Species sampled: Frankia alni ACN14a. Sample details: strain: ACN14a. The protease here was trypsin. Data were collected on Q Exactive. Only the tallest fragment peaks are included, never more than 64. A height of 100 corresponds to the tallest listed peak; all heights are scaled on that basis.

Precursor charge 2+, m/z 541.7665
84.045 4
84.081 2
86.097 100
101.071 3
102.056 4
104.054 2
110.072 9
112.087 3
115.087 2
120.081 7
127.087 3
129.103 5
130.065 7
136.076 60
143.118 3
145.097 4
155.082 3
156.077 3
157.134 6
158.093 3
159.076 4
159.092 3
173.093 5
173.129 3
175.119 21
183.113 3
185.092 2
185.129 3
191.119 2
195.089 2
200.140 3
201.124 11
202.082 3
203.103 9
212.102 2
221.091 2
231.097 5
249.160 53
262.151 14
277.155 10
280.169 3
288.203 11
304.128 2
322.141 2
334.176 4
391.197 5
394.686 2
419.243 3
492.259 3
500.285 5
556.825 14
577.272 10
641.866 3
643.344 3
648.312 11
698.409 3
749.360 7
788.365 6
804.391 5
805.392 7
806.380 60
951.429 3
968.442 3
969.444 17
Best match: IYGTAWESR
Certainty: almost certain, 99%
Molecular formula: C49H71N13O15
Theoretical neutral mass: 1081.5193 Da
Mass error: -0.7 ppm
Bond coverage: 8 of 8
Taxon: Frankia alni
Order not shown by the fragments: none
Peaks accounted for:
84.045 4 immonium E-H2O
84.081 2 ?
86.097 100 immonium L/I
101.071 3 ?
102.056 4 immonium E
104.054 2 ?
110.072 9 ?
112.087 3 immonium R-NH3
115.087 2 ?
120.081 7 ?
127.087 3 ?
129.103 5 ?
130.065 7 ?
136.076 60 immonium Y
143.118 3 ?
145.097 4 internal-TA-CO
155.082 3 internal-TA-H2O
156.077 3 ?
157.134 6 ?
158.093 3 y1-NH3
159.076 4 internal-GT
159.092 3 immonium W
173.093 5 internal-TA
173.129 3 ?
175.119 21 y1
183.113 3 ?
185.092 2 ?
185.129 3 ?
191.119 2 ?
195.089 2 ?
200.140 3 ?
201.124 11 ?
202.082 3 ?
203.103 9 ?
212.102 2 ?
221.091 2 internal-YG
231.097 5 ?
249.160 53 a2
262.151 14 y2
277.155 10 b2
280.169 3 ?
288.203 11 ?
304.128 2 internal-YGT-H2O
322.141 2 internal-YGT
334.176 4 b3
391.197 5 y3
394.686 2 y7-H2O^2
419.243 3 ?
492.259 3 ?
500.285 5 ?
556.825 14 ?
577.272 10 y4
641.866 3 ?
643.344 3 ?
648.312 11 y5
698.409 3 ?
749.360 7 y6
788.365 6 y7-H2O
804.391 5 ?
805.392 7 ?
806.380 60 y7
951.429 3 y8-H2O
968.442 3 ?
969.444 17 y8